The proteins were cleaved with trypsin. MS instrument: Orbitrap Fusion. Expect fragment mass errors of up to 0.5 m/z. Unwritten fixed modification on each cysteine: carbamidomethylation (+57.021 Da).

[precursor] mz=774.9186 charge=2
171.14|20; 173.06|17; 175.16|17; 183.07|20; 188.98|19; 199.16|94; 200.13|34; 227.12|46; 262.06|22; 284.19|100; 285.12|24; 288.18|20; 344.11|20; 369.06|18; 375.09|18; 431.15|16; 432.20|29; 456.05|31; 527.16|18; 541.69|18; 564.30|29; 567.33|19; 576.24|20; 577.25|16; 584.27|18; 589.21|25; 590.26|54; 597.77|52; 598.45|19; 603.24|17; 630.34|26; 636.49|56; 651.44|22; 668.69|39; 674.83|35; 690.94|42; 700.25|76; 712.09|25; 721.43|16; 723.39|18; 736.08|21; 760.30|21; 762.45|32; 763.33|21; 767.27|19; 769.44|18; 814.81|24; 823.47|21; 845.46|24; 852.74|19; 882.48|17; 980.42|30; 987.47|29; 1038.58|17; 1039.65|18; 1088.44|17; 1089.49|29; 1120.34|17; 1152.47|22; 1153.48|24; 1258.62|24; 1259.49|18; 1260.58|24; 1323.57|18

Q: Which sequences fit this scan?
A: IIGITAAM[+15.9949]ATGTGLDK
Confidence: near certain, 99%

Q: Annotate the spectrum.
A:
b3 284.19
a2 199.16
y6 590.26
b2 227.12
y8 762.45
y10 980.42
y4 432.20
y12 1152.47
y2 262.06
b8-H2O 769.44
y3 375.09